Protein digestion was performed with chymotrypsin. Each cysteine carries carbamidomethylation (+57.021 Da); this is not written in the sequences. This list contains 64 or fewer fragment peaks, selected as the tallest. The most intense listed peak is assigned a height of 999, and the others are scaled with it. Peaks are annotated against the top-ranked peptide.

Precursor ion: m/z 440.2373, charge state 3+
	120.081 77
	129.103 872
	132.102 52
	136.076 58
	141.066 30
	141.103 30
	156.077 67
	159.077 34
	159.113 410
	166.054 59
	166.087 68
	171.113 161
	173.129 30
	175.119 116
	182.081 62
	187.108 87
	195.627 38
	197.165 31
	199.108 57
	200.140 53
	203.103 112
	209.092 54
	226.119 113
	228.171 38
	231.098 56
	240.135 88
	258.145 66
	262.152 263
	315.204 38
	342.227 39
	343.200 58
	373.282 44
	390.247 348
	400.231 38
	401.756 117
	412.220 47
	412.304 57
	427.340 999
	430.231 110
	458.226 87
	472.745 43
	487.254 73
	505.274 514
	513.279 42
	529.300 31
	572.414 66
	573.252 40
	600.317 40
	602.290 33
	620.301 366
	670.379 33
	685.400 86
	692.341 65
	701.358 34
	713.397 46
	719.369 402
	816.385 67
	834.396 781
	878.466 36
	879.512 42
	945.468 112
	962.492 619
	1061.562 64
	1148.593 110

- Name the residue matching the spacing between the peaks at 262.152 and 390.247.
  The residue matching the gap of 128.095 is lysine (K), residue mass 128.095.

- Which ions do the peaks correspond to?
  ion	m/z
y1 +R	175.119
y2 +S	262.152
y3 +K	390.247
y3++	195.627
y4 +D	505.274
y5 +D	620.301
y6 +V	719.369
y7 +D	834.396
y8 +K	962.492
y9 +V	1061.562
y10 +S	1148.593
b2 +GI	171.113
b3 +S	258.145
y5-H2O	602.290
y6-H2O	701.358
y7-H2O	816.385
y8-NH3	945.468
y8-H2O++	472.745
b3-H2O	240.135
internal SV-CO	159.113
internal SV	187.108
internal VK	228.171
internal SVK	315.204
internal VKD	343.200
internal SVKD	430.231
internal KDVD	458.226

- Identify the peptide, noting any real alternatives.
  GISVKDVDDKSR
Chance of being right: 99%

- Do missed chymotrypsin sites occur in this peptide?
  No site was missed.

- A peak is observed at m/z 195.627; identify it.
  m/z 195.627 corresponds to y3++, i.e. the last 3 residues (KSR), charge 2+.

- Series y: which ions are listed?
  y1, y2, y3, y4, y5, y6, y7, y8, y9 and y10.